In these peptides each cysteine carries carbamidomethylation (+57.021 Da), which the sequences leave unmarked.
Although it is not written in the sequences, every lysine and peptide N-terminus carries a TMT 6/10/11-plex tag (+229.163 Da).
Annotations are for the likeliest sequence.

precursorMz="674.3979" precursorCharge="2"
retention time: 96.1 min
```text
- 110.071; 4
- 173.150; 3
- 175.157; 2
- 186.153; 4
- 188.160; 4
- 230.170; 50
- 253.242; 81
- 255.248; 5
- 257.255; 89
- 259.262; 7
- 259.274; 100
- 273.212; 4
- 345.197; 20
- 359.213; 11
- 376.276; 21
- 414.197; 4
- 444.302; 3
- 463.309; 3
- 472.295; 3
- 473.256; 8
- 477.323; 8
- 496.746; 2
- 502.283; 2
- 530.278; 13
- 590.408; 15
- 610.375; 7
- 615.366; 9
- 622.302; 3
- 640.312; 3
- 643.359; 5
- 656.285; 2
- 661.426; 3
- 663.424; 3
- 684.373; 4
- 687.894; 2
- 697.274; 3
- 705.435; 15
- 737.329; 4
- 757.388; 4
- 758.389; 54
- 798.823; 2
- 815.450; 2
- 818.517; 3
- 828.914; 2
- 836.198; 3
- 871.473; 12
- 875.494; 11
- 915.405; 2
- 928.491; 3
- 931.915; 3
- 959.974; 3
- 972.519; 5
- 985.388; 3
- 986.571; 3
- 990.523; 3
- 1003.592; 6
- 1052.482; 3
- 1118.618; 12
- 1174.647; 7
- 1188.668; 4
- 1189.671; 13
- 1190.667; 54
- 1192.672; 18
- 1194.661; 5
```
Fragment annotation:
- 376.28: y1 +K
- 477.32: y2 +T
- 590.41: y3 +I
- 705.44: y4 +D
- 818.52: y5 +I
- 1003.59: y7 +QG
- 345.20: b1 +D
- 473.26: b2 +Q
- 530.28: b3 +G
- 643.36: b4 +I
- 758.39: b5 +D
- 871.47: b6 +I
- 972.52: b7 +T
- 986.57: y7-NH3
- 502.28: a3
- 615.37: a4
- 414.20: internal-QGID
- 230.17: whole tag
Putative peptide: DQGIDITK
Confidence: secure, 99%
Modified residues: only the fixed ones | Elemental formula: C53[13C]8H104N12[15N]2O19 | Error: +0.1 ppm | Intensity explained: 33% | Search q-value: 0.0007 | Protein: Molecular chaperone DnaK (MGAL_10B029984, A0A8B6FW92) | Residues: 291-298 | Organism: Mytilus galloprovincialis | Measured neutral mass: 1346.781 Da | Residues whose order the peaks leave open: none

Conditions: The sample originates from Mytilus galloprovincialis. Sample details: run type: fraction series; material: gills; mixed conditions: control, solvent control (acetone) and TDCPP 10 µg/L at 7 and 28 days; extract: high pH reversed-phase peptide fraction; fraction: fraction 3. The protease here was trypsin. Spectra were acquired on LTQ Orbitrap Elite.